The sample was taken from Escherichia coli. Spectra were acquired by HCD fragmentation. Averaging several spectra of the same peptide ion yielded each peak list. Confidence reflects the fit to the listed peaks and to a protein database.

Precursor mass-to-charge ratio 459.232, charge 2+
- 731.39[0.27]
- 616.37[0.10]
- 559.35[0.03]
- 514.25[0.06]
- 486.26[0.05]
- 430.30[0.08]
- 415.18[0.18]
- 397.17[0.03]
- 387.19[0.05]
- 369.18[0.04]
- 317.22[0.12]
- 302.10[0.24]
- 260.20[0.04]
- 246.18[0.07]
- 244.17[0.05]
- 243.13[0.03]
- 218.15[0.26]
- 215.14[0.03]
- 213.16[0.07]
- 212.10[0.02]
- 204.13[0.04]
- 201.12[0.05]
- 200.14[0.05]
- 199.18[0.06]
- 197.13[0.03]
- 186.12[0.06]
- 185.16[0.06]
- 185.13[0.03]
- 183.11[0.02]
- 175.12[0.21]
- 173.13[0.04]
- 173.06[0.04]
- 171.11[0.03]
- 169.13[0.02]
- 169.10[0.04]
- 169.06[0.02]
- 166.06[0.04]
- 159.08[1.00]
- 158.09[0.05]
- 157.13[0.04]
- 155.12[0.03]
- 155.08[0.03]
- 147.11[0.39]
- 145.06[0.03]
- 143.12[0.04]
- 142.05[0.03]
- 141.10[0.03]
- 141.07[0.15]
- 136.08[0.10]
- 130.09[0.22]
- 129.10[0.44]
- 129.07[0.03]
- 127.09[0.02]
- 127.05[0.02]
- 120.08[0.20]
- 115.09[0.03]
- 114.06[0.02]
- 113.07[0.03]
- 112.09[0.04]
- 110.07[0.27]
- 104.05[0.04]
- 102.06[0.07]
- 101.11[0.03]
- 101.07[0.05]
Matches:
- DAN(deam)GELVAK 0.99
Mods: deamidation on N3
Molecular formula: C38H64N10O16
Theoretical neutral mass: 916.4502 Da
Matched intensity: 64%
Cleavages seen: 7 of 8
Species: Escherichia coli
Residues the ladder does not order: D1-A2
Labelled peaks:
- 731.39[0.27] y_7
- 616.37[0.10] y_6
- 559.35[0.03] y_5
- 514.25[0.06] none
- 486.26[0.05] none
- 430.30[0.08] y_4
- 415.18[0.18] internal N(deam)GEL
- 397.17[0.03] none
- 387.19[0.05] none
- 369.18[0.04] none
- 317.22[0.12] y_3
- 302.10[0.24] b_3
- 260.20[0.04] none
- 246.18[0.07] none
- 244.17[0.05] none
- 243.13[0.03] internal EL
- 218.15[0.26] y_2
- 215.14[0.03] internal EL-CO
- 213.16[0.07] internal LV
- 212.10[0.02] none
- 204.13[0.04] none
- 201.12[0.05] y_2-NH3
- 200.14[0.05] y_2-H2O
- 199.18[0.06] none
- 197.13[0.03] none
- 186.12[0.06] none
- 185.16[0.06] internal LV-CO
- 185.13[0.03] none
- 183.11[0.02] none
- 175.12[0.21] none
- 173.13[0.04] none
- 173.06[0.04] internal N(deam)G
- 171.11[0.03] internal VA
- 169.13[0.02] none
- 169.10[0.04] none
- 169.06[0.02] b_2-H2O
- 166.06[0.04] none
- 159.08[1.00] a_2
- 158.09[0.05] none
- 157.13[0.04] none
- 155.12[0.03] none
- 155.08[0.03] none
- 147.11[0.39] y_1
- 145.06[0.03] internal N(deam)G-CO
- 143.12[0.04] internal VA-CO
- 142.05[0.03] none
- 141.10[0.03] none
- 141.07[0.15] none
- 136.08[0.10] none
- 130.09[0.22] y_1-NH3
- 129.10[0.44] y_1-H2O
- 129.07[0.03] none
- 127.09[0.02] none
- 127.05[0.02] none
- 120.08[0.20] none
- 115.09[0.03] none
- 114.06[0.02] none
- 113.07[0.03] none
- 112.09[0.04] none
- 110.07[0.27] none
- 104.05[0.04] none
- 102.06[0.07] immonium E
- 101.11[0.03] immonium K
- 101.07[0.05] none